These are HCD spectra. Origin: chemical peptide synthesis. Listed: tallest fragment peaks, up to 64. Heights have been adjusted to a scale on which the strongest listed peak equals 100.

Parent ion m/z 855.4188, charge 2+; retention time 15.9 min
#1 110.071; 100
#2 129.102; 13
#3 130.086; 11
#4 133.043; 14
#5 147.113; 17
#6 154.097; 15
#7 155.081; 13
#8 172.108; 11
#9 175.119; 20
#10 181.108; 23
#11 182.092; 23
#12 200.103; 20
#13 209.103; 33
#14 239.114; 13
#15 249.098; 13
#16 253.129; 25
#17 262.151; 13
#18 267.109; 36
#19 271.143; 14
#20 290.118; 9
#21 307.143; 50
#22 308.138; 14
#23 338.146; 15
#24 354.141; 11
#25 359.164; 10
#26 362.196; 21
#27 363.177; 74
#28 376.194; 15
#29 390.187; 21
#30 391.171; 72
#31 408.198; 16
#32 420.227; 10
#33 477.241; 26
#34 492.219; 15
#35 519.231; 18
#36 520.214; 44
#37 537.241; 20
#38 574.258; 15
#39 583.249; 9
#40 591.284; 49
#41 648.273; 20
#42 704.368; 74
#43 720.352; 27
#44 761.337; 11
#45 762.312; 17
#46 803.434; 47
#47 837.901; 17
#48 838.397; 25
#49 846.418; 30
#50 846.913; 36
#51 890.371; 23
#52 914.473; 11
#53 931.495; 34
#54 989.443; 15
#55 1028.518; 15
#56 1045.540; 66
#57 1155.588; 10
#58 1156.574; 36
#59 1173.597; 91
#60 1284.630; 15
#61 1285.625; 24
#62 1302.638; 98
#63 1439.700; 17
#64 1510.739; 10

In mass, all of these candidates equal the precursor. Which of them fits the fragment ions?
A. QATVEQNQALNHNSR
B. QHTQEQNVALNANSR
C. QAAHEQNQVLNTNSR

Option C, QAAHEQNQVLNTNSR.

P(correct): 99%
Explained peaks: 110.071 immonium H, 172.108 a2, 175.119 y1, 181.108 internal-AH-28, 182.092 b2-18, 200.103 b2, 209.103 internal-AH, 239.114 internal-HE-28, 249.098 internal-HE-18, 253.129 b3-18, 262.151 y2, 267.109 internal-HE, 271.143 b3, 338.146 internal-AHE, 359.164 y3-17, 376.194 y3, 390.187 b4-18, 391.171 b4-17, 408.198 b4, 477.241 y4, 519.231 b5-18, 520.214 b5-17, 537.241 b5, 574.258 y5-17, 591.284 y5, 648.273 b6-17, 704.368 y6, 720.352 y12^2, 761.337 b7-18, 762.312 b7-17, 803.434 y7, 846.418 precursor-18^2, 846.913 precursor-17^2, 890.371 b8-17, 914.473 y8-17, 931.495 y8, 989.443 b9-17, 1028.518 y9-17, 1045.540 y9, 1155.588 y10-18, 1156.574 y10-17, 1173.597 y10, 1284.630 y11-18, 1302.638 y11, 1439.700 y12, 1510.739 y13